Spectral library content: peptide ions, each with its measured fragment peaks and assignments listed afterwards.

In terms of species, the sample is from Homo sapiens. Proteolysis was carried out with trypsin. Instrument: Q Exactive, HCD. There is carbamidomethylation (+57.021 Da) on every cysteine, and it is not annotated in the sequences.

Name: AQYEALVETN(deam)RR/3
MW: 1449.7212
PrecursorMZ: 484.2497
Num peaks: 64
183.077 66 b2-NH3
185.129 20 internal AL
185.165 15
200.103 63 b2
201.087 30 internal EA
201.124 10 internal VE-CO
202.087 14
207.113 8
223.627 21 y3²⁺
229.119 11 internal VE
233.129 8
246.124 9
247.108 30
265.119 69 internal YE-CO
271.189 14
274.152 27 y4²⁺
275.103 16 internal YE-H2O
288.203 12
293.114 100 internal YE
313.211 24 y2-H2O
314.199 28
331.221 84 y2
364.151 84 internal YEA
388.208 29 y6²⁺
404.146 24
411.212 14
413.240 9 internal EALV
428.237 38 y3-H2O
429.224 15 y3-NH3
444.752 15 y7²⁺
446.249 10 y3
449.240 10
475.183 22 b4-NH3
477.237 9 internal YEAL
480.269 35 y8²⁺
502.227 11 internal ETN(deam)R
514.300 9
529.287 24 y4-H2O
530.268 18 y4-NH3
535.780 14 y9-H2O²⁺
544.791 29 y9²⁺
547.296 10 y4
555.256 11
571.324 9
586.297 11
598.297 9
601.286 10
626.321 44 y10²⁺
640.318 9
641.306 13
658.328 41
659.319 33
668.374 19
681.836 17 y11-NH3²⁺
715.377 14
733.385 10
740.362 9
757.397 38 b7-H2O
758.387 28
870.481 12 y7-H2O
871.474 13 y7-NH3
941.519 14 y8-H2O
942.510 16 y8-NH3
1095.539 10
Estimated confidence: 99%